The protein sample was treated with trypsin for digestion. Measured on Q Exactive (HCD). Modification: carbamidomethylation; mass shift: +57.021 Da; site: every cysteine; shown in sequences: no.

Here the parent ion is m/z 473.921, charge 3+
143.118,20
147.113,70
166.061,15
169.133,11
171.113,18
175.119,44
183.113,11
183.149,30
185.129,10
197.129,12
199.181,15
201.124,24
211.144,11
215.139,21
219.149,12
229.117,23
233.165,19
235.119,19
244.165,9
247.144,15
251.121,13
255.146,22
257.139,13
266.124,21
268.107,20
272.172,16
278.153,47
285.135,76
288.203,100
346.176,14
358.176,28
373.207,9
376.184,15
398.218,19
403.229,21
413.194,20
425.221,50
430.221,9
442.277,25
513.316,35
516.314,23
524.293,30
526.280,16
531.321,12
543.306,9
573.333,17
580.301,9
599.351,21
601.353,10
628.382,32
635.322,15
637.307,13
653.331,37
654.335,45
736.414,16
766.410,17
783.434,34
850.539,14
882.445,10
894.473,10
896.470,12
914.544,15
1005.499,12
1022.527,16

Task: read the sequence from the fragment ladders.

With m/z 473.921 and charge 3+, the precursor has a neutral mass of 1418.741 Da.

The y series is read from the C-terminus and starts from water plus a proton (19.018):
y1 147.113: +128.095 = K
y2 278.153: +131.040 = M
y3 425.221: +147.068 = F
y4 524.293: +99.072 = V
y5 653.331: +129.038 = E
y6 766.410: +113.079 = L/I
y7 894.473: +128.063 = Q
y8 1022.527: +128.054 = Q
Gap from the last y ion to MH+: 397.22 = a gap, not read here

Reading the b ions from the N-terminus, with a proton (1.007) as the start:
b? 398.218: +397.211 = a gap, not read here
b? 526.280: +128.062 = Q
b? 654.335: +128.055 = Q
b? 896.470: +242.135 = maybe E + L/I, or K + N; order not shown

Result: (397.211 Da)QQLEVFMK, incomplete where a mass is shown. Leu and Ile weigh the same, so both are written L.

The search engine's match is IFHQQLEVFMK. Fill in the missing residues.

IFH weighs 397.211, for the gap of 397.211.
Peptide mass: 1418.738 Da (calculated).

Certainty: 99%
Explained peaks: [(147.113, "y1"), (233.165, "a2"), (278.153, "y2"), (358.176, "EVF-H2O internal"), (376.184, "EVF internal"), (398.218, "b3"), (413.194, "FHQ internal"), (425.221, "y3"), (524.293, "y4"), (526.280, "b4"), (580.301, "y9(2+)"), (635.322, "y5-H2O"), (637.307, "b5-NH3"), (653.331, "y5"), (654.335, "b5"), (766.410, "y6"), (894.473, "y7"), (896.470, "b7"), (1005.499, "y8-NH3"), (1022.527, "y8")]